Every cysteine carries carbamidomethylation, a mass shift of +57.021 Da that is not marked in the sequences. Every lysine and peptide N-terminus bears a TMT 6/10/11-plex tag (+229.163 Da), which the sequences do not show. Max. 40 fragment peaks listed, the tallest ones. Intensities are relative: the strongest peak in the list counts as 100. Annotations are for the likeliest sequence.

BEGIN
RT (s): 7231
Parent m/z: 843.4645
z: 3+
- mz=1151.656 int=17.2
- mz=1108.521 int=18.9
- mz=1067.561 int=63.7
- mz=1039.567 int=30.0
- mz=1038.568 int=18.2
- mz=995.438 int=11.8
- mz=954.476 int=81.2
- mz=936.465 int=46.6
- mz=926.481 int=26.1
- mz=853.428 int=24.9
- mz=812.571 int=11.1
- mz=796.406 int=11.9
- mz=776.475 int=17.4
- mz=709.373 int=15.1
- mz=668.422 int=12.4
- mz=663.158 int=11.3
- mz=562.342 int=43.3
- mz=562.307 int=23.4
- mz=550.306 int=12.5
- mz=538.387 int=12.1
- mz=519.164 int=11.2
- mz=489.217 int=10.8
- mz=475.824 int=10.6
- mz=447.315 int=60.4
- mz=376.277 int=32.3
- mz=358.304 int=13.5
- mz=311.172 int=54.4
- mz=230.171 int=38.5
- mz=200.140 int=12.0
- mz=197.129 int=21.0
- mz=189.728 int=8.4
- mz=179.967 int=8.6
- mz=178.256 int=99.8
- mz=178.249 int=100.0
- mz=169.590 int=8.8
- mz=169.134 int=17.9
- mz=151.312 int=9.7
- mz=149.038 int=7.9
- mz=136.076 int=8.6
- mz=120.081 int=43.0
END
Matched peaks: {"120.081": "immonium F", "169.134": "internal-PV-CO", "197.129": "internal-PV", "230.171": "cleaved tag", "311.172": "internal-PVN", "376.277": "y1", "447.315": "y2", "562.307": "b4", "562.342": "y3", "709.373": "b5", "776.475": "y5", "796.406": "b6", "853.428": "b7", "926.481": "a8", "936.465": "b8-H2O", "954.476": "b8", "1038.568": "y7", "1039.567": "a9", "1067.561": "b9", "1151.656": "y8"}
What it could be:
  SGTSFSGTLPVNIFDTIDAK 99%
Modifications: only the fixed ones | Chemical formula: C108[13C]8H184N24[15N]2O36 | Monoisotopic mass: 2527.3576 Da | Matched intensity: 63% | Bonds covered: 12 of 19 | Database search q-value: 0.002 | From protein: Uncharacterized protein (Dhaf_1557, B8FP82) | Protein positions: 115-134 | Protein's organism: Desulfitobacterium hafniense | Precursor neutral mass: 2527.372 Da | Residues the ladder does not order: S1-S4, P10-N12, F14-D15, T16-I17

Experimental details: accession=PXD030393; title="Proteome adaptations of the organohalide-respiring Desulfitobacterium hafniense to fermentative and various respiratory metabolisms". Species of origin: Desulfitobacterium hafniense DCB-2. Proteolysis: trypsin. Precursors were fragmented using HCD; instrument: Orbitrap Fusion Lumos.